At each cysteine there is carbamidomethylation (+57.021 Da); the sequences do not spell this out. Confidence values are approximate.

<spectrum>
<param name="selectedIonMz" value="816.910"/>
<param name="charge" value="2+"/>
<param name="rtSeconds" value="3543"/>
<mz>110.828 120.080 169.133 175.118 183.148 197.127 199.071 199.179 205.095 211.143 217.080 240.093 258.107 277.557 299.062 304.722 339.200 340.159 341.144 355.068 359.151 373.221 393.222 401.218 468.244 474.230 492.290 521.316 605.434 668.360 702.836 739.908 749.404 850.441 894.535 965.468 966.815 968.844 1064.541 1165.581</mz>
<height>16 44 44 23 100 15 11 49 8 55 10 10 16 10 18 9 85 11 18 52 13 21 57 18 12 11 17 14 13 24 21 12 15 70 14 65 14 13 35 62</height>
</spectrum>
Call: PIQETVDTQEVAFR, near certain, 99%
Mods: none
Molecular formula: C71H113N19O25
Theoretical neutral mass: 1631.8155 Da
Bonds covered: 10 of 13
Neutral mass: 1631.805 Da
Order not shown by the fragments: P1-I2, Q9-E10, A12-F13
Fragment ions:
175.118 → y1 +R
393.222 → y3 +AF
492.290 → y4 +V
749.404 → y6 +QE
850.441 → y7 +T
965.468 → y8 +D
1064.541 → y9 +V
1165.581 → y10 +T
211.143 → b2 +PI
339.200 → b3 +Q
468.244 → b4 +E
668.360 → b6 +TV
474.230 → y8-H2O++
702.836 → y12-H2O++
183.148 → a2
199.071 → DT-H2O internal
217.080 → DT internal
258.107 → QE internal
120.080 → F immonium

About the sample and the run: Derived from Homo sapiens. Fragmentation type: HCD.